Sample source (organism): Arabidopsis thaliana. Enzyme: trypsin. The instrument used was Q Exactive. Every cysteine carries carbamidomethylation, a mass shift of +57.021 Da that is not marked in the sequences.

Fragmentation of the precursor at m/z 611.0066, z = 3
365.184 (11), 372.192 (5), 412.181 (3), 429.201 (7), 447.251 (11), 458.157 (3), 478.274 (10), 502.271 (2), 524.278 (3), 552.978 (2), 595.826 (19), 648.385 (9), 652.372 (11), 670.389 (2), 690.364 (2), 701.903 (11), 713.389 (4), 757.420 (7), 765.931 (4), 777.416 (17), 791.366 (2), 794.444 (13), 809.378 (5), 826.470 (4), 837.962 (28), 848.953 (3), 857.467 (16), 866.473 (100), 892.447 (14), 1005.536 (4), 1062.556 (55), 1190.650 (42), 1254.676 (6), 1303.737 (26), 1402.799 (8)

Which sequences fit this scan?
VGSGQVIKGLDEGILSMK [secure]

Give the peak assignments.
866.47 y17^2+, 1062.56 y10, 1190.65 y11, 837.96 y16^2+, 1303.74 y12, 595.83 y11^2+, 777.42 y7, 857.47 y17-18^2+, 892.45 y8, 794.44 y15^2+, 701.90 y13^2+, 365.18 y3, 652.37 y12^2+, 478.27 y4, 648.39 y6, 1402.80 y13, 757.42 y14-17^2+, 429.20 b5, 372.19 SGQV internal, 826.47 b9, 765.93 y14^2+, 1005.54 y9, 412.18 b5-17

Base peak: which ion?
m/z 866.473 = y17^2+; the last 17 residues (GSGQVIKGLDEGILSMK), charge 2+.

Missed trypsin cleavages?
1 found, after K8.

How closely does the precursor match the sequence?
A theoretical m/z of 611.0046 puts the error at +3.2 ppm.